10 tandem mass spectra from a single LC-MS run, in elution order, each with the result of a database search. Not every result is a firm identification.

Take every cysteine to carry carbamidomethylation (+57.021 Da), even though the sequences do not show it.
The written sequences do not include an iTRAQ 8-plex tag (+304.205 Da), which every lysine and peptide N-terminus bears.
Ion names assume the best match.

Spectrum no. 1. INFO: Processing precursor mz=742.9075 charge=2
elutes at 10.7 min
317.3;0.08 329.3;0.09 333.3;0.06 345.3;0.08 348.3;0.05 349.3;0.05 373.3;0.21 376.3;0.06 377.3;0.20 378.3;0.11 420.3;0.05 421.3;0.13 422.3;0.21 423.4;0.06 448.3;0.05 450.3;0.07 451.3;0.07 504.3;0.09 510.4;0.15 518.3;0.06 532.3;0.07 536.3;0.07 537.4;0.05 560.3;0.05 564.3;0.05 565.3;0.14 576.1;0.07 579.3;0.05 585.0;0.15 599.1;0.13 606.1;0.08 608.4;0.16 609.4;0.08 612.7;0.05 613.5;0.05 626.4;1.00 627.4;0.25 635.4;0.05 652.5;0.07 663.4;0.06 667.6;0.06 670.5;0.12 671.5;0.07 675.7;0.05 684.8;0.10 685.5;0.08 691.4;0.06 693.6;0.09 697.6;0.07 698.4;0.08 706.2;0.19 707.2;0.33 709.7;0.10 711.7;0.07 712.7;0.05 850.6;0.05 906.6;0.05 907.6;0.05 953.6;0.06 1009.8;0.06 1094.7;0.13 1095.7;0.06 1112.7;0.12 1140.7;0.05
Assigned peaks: none made
Top hit: no reliable match

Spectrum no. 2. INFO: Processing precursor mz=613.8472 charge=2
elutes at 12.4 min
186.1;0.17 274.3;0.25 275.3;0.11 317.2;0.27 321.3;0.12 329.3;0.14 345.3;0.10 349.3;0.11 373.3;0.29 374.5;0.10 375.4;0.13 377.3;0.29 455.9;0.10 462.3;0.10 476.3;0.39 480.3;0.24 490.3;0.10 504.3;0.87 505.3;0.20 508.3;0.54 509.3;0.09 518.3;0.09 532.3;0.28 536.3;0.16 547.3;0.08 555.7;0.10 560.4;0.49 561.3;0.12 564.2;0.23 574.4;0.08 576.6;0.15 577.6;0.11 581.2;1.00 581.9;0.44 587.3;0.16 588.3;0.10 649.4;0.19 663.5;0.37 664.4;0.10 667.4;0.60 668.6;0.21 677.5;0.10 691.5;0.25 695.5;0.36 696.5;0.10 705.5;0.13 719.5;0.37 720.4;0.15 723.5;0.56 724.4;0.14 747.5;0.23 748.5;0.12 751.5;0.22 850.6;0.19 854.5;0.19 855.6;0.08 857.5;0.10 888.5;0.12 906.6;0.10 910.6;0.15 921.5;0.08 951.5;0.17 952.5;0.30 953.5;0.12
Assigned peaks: none made
Top hit: unknown

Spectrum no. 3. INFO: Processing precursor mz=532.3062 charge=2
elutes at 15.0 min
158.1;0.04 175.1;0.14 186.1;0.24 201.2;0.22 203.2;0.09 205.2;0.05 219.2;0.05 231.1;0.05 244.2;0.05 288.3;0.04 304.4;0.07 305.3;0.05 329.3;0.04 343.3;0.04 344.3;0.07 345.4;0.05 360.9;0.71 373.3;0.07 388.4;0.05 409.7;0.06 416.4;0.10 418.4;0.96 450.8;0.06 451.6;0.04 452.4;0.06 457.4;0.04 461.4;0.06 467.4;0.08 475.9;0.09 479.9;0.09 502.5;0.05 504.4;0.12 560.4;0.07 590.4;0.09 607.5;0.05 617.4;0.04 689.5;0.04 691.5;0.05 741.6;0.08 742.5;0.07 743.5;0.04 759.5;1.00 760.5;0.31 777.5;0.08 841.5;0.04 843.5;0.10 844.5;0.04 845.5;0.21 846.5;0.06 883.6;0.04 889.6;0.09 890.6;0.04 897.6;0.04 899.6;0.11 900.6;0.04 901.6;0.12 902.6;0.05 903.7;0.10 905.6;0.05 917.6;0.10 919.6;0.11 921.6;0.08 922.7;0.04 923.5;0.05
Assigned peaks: none made
Top hit: unassigned

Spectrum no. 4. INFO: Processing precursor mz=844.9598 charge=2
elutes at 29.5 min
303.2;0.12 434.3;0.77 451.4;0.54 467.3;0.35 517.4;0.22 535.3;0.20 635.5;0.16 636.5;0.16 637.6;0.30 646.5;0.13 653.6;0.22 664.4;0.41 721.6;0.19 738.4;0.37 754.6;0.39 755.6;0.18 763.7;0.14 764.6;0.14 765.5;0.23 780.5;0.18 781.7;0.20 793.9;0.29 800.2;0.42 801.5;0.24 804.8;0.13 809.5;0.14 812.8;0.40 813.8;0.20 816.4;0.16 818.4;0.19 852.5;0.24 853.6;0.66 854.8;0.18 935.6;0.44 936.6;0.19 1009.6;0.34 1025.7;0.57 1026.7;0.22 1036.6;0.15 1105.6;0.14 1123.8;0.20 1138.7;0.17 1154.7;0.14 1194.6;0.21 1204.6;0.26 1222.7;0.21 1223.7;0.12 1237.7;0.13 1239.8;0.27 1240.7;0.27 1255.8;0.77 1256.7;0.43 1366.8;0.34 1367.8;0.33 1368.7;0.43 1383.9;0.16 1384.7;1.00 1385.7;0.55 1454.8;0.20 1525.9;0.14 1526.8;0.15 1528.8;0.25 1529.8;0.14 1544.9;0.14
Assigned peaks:
* 451.4 = y1
* 653.6 = y3
* 809.5 = y4
* 1009.6 = y6
* 1036.6 = b6
* 1105.6 = b7-H2O or y7-H2O
* 1123.8 = y7 or b7
* 1237.7 = y8
Top hit: FNNAERSDK 80%

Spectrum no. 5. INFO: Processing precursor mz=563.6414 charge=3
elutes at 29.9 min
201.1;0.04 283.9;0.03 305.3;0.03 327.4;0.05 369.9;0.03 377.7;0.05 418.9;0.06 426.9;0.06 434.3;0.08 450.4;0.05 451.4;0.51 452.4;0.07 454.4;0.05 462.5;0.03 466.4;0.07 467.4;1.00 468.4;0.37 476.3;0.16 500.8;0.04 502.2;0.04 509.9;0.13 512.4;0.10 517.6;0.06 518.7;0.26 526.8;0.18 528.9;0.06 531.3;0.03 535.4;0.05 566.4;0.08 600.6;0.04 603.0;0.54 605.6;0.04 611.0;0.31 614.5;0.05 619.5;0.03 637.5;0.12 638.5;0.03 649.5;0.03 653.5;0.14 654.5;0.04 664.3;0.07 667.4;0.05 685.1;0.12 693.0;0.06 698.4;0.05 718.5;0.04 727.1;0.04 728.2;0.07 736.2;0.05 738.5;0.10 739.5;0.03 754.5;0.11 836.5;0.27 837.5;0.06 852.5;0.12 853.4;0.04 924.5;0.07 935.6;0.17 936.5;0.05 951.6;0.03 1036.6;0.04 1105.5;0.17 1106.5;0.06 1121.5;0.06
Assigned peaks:
* 426.9 = y5^2
* 434.3 = y1-NH3
* 451.4 = y1
* 452.4 = y1 isotope
* 467.4 = b6-H2O^2
* 476.3 = b6^2
* 526.8 = b7^2
* 611.0 = b9-H2O^2
* 619.5 = y3-H2O
* 637.5 = y3
* 638.5 = y3 isotope
* 738.5 = y4
* 739.5 = y4 isotope
* 852.5 = y5
* 853.4 = y5 isotope
* 951.6 = b6
Top hit: YGTNPNTGEK 35%

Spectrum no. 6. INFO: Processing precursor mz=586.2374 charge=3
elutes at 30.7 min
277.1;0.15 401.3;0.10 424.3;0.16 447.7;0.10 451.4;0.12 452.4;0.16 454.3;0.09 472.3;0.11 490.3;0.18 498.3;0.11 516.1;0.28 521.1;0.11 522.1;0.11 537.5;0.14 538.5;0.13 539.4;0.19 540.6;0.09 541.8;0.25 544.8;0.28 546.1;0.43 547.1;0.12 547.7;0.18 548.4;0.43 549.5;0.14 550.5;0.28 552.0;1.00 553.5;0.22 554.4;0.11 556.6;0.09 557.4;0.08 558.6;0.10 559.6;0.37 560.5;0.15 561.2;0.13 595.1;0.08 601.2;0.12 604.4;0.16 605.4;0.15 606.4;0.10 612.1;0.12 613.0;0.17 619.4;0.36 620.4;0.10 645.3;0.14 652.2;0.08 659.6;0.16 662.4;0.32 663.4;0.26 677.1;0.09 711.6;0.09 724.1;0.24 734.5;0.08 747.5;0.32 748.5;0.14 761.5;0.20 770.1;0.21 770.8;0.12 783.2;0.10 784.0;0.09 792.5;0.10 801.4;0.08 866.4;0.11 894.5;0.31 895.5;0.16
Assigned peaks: none made
Top hit: unknown

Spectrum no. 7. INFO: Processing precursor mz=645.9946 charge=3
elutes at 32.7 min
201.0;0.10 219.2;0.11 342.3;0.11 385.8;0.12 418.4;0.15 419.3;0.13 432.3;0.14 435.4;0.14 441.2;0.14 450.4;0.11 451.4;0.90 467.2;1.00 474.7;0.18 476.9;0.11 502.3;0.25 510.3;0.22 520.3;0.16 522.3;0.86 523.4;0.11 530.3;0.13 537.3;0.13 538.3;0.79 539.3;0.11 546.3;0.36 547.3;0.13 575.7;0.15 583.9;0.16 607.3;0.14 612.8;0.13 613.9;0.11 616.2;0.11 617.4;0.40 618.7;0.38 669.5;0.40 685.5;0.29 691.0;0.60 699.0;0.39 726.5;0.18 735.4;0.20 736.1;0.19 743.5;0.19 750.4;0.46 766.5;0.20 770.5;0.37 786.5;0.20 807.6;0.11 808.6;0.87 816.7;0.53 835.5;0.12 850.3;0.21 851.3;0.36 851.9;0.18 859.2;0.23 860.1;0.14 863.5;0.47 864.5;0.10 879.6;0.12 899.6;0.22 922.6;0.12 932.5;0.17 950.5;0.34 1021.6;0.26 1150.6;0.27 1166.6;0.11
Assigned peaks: none made
Top hit: no peptide assigned

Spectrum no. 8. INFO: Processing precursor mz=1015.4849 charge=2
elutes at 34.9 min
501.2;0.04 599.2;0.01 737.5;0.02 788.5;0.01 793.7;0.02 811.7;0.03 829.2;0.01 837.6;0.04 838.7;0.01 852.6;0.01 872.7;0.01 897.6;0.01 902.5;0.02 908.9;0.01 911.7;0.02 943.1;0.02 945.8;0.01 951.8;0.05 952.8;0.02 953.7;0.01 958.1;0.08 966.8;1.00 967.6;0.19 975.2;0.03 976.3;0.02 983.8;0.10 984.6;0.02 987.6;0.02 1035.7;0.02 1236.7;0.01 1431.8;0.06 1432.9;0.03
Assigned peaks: none made
Top hit: none found

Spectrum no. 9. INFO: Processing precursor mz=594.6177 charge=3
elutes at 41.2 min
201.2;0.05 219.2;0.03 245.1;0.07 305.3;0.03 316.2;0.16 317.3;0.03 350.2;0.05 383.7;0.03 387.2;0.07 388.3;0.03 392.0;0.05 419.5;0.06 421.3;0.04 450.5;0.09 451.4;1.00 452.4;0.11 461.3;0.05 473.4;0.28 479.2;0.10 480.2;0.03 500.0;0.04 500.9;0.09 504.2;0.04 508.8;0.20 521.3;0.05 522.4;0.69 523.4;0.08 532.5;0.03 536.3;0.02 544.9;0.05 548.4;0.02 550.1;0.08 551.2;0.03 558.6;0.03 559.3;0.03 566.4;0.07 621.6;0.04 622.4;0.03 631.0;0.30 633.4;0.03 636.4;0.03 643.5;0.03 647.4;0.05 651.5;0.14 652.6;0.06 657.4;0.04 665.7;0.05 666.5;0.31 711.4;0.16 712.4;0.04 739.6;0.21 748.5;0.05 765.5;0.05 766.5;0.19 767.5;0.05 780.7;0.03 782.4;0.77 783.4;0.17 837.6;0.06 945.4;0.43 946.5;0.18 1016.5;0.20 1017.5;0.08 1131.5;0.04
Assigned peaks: none made
Top hit: not identified

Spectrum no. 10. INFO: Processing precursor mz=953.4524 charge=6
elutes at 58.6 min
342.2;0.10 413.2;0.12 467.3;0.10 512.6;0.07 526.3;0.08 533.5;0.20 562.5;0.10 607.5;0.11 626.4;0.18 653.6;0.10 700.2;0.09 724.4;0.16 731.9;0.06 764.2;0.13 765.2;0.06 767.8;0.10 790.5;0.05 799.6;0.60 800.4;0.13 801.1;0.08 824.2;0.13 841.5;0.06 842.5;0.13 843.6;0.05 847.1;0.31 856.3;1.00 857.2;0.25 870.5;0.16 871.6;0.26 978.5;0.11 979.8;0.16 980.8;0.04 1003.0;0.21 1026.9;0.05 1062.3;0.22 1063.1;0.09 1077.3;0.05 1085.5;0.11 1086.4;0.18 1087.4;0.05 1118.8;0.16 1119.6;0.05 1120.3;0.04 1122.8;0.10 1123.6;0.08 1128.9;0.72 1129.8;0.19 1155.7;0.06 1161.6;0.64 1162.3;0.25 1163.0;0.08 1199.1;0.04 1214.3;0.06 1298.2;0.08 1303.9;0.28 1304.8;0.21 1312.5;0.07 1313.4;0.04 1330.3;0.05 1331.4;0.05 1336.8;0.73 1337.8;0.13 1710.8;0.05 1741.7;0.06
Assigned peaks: none made
Top hit: unknown

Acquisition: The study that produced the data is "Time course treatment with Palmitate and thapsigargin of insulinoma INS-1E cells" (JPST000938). The sample is from Rattus rattus. Sample conditions: material: INS-1E insulinoma cells; strain: INS-1E. The sample was digested using trypsin. Instrument used: LTQ Orbitrap Velos. Fragmentation used: CID. MS2 resolution: low (0.5 m/z tolerance).